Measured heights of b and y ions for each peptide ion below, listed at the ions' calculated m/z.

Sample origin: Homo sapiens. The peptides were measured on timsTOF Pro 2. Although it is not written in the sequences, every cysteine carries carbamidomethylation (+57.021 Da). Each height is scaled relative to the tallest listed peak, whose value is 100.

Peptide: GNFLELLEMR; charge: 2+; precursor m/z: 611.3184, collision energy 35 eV
306.159	71	y2
319.140	69	b3
432.224	70	b4
435.202	75	y3
548.286	87	y4
561.267	21	b5
661.370	96	y5
790.413	57	y6
903.497	100	y7
1050.565	40	y8

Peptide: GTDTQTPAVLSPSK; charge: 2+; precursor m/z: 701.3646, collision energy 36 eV
274.103	27	b3
331.198	46	y3
375.151	40	b4
418.230	93	y4
503.210	61	b5
531.314	36	y5
604.257	39	b6
630.382	30	y6
701.419	15	y7
772.347	27	b8
798.472	100	y8
871.416	47	b9
899.520	59	y9
984.500	6	b10
1027.578	26	y10
1128.626	8	y11
1243.653	19	y12

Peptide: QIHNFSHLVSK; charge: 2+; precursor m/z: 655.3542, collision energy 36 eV
640.320	55	b5
727.352	91	b6
864.411	98	b7
931.500	51	y8
1068.558	100	y9

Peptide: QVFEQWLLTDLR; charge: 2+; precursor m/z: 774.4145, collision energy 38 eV
288.203	100	y2
504.278	68	y4
617.362	73	y5
632.304	81	b5
730.446	73	y6
818.383	39	b6
916.525	99	y7
931.467	35	b7
1044.584	28	y8

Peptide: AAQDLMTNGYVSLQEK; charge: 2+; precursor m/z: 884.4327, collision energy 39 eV
271.140	26	b3
386.167	100	b4
404.214	44	y3
499.251	77	b5
517.298	48	y4
604.330	46	y5
630.292	59	b6
703.398	50	y6
731.339	36	b7
845.382	44	b8
866.462	73	y7
923.483	58	y8
1037.526	38	y9
1138.574	66	y10
1164.535	23	b11
1269.614	40	y11

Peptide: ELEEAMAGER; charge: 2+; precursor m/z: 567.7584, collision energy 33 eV
243.134	55	b2
361.183	39	y3
372.177	22	b3
432.220	100	y4
501.219	21	b4
563.261	87	y5
572.256	10	b5
634.298	67	y6
703.297	11	b6
763.340	37	y7
892.383	70	y8

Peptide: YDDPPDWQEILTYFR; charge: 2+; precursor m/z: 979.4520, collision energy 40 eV
279.098	83	b2
322.187	99	y2
394.124	28	b3
485.251	33	y3
491.177	95	b4
586.298	100	y4
588.230	46	b5
699.382	67	y5
703.257	30	b6
812.466	54	y6
889.336	56	b7
941.509	25	y7
1069.568	40	y8
1146.438	31	b9
1255.647	44	y9
1259.521	80	b10
1372.606	58	b11
1467.727	51	y11
1564.779	52	y12

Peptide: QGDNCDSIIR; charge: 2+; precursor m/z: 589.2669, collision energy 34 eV
288.203	21	y2
301.114	14	b3
401.287	42	y3
415.157	70	b4
488.319	100	y4
575.188	16	b5
603.346	65	y5
763.377	45	y6
877.420	25	y7
992.447	26	y8
1049.468	25	y9

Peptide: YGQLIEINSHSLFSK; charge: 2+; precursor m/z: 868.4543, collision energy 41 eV
221.092	71	b2
349.151	64	b3
381.213	100	y3
462.235	49	b4
575.319	86	b5
581.329	54	y5
704.361	8	b6
718.388	35	y6
805.420	52	y7
817.445	58	b7
919.463	69	y8
1018.520	34	b9
1032.547	19	y9
1161.590	40	y10
1242.611	32	b11
1274.674	71	y11
1355.695	37	b12
1387.758	25	y12
1502.764	33	b13

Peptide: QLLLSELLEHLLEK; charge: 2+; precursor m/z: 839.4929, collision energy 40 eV
242.150	100	b2
355.234	87	b3
389.239	76	y3
468.318	56	b4
555.350	74	b5
639.382	12	y5
768.425	85	y6
881.509	11	y7
994.593	33	y8
1123.636	34	y9
1210.668	74	y10
1323.752	46	y11
1436.836	51	y12

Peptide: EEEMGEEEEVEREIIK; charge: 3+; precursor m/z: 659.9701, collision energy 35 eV
259.092	53	b2
260.197	75	y2
388.135	78	b3
637.335	61	y10 2+
658.425	20	y5
701.857	96	y11 2+
730.367	96	y12 2+
787.467	23	y6
795.888	65	y13 2+
860.409	100	y14 2+
886.536	96	y7
1015.578	36	y8
1144.621	39	y9
1273.663	28	y10

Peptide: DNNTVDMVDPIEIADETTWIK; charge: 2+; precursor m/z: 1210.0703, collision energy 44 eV
445.168	58	b4
446.276	61	y3
544.236	75	b5
547.324	59	y4
648.372	50	y5
777.414	90	y6
889.372	85	b8
1004.399	48	b9
1076.562	31	y9
1415.742	46	y12
1530.769	100	y13

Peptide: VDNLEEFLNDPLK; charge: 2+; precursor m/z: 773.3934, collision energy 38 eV
329.146	82	b3
357.250	100	y3
442.230	75	b4
472.277	47	y4
571.272	48	b5
586.320	39	y5
699.404	49	y6
700.315	28	b6
846.472	54	y7
975.515	71	y8
1104.557	17	y9
1217.641	85	y10
1286.590	42	b11